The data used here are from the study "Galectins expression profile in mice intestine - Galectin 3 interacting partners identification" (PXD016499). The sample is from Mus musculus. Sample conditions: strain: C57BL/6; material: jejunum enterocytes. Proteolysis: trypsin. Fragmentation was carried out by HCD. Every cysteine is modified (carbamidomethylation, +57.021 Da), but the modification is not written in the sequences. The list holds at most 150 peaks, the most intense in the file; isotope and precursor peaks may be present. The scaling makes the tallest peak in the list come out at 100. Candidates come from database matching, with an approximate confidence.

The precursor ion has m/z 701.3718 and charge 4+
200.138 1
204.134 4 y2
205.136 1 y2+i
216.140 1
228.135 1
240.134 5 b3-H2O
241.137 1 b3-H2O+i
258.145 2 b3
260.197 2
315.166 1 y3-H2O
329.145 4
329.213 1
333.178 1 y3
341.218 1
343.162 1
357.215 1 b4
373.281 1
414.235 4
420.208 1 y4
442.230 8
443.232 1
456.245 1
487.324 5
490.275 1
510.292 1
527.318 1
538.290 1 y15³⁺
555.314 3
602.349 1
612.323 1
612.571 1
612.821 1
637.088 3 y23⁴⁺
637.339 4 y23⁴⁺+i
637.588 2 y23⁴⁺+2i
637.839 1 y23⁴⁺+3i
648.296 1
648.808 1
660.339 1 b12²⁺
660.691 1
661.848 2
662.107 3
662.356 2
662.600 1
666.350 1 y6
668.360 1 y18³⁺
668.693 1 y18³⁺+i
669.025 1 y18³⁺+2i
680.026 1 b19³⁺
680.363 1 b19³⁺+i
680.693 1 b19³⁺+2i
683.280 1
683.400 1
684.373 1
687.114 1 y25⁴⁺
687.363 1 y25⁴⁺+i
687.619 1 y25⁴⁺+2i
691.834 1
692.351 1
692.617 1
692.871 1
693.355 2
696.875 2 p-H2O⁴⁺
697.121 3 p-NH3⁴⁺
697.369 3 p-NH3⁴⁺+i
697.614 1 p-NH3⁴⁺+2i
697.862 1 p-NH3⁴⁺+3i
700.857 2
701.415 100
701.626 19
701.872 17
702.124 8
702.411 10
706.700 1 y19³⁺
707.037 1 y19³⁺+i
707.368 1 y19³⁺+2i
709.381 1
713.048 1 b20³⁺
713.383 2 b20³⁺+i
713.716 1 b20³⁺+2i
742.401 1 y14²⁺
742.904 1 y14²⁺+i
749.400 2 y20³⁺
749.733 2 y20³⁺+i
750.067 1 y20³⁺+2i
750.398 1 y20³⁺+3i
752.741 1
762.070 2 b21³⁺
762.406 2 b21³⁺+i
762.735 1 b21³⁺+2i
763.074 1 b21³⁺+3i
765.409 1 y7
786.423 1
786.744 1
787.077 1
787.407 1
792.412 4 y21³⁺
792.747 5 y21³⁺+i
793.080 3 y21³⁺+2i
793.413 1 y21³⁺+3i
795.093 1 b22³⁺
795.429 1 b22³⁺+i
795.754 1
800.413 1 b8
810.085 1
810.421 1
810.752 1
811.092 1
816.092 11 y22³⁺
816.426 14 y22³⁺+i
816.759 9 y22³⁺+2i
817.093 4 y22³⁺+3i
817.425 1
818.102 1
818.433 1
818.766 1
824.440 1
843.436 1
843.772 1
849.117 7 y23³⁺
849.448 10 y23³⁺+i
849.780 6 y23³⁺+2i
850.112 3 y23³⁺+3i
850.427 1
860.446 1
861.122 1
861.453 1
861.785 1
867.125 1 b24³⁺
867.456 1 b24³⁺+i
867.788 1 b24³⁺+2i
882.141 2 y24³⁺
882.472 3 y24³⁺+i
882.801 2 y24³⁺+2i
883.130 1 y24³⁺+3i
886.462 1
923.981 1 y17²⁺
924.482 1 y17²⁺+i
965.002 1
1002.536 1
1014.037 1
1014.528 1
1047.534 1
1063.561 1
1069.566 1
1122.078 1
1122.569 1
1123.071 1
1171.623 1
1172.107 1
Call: GTVVAEKDRPHEGTRPVHAVFVSEGK
Assignment confidence: 99%
Elemental formula: C122H196N38O38
Theoretical neutral mass: 2801.4573 Da
Error: +0.3 ppm
Bond coverage: 17 of 25
From protein: Coronin-1A (Coro1a, O89053)
Protein's organism: Mus musculus
Observed mass: 2801.458 Da
Order taken from the database: P10-H11, G13-A19, G25-K26